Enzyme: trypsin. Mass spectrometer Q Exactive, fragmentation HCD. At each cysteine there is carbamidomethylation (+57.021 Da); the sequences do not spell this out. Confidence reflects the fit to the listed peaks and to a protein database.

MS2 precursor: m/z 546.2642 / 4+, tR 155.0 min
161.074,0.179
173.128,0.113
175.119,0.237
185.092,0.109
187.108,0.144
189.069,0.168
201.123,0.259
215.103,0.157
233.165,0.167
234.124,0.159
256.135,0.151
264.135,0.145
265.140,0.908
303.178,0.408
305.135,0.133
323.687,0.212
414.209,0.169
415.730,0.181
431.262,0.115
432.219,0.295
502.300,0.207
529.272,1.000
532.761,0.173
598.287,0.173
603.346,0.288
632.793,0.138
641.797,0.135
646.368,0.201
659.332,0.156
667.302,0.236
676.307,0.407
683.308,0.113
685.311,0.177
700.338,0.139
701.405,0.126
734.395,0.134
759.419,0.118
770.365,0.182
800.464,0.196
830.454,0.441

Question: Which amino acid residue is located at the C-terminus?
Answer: The residue is arginine (R).

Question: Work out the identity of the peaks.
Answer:
* 175.119 = y1 +R
* 303.178 = y2 +Q
* 432.219 = y3 +E
* 529.272 = y4 +P
* 265.140 = y4²⁺
* 700.338 = y6 +GN
* 215.103 = b2 +VD
* 532.761 = b9²⁺
* 598.287 = b10²⁺ +M
* 641.797 = b11²⁺ +S
* 685.311 = b12²⁺ +S
* 770.365 = b14²⁺ +LG
* 414.209 = y3-H2O
* 256.135 = y4-H2O²⁺
* 683.308 = y6-NH3
* 632.793 = b11-H2O²⁺
* 676.307 = b12-H2O²⁺
* 187.108 = a2
* 173.128 = int. SL-CO
* 201.123 = int. SL

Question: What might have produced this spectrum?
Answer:
1. VDLDLAHHYMSSLGNPEQR, probability 99%

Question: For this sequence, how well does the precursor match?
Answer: Theory gives m/z 546.2641; the error is then +0.2 ppm.

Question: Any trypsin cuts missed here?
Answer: None were missed.

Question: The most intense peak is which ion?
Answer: The peak at m/z 529.272 is y4: the last 4 residues (PEQR), charge 1+.

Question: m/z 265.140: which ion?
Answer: m/z 265.140, ion y4²⁺, the last 4 residues (PEQR), charge 2+.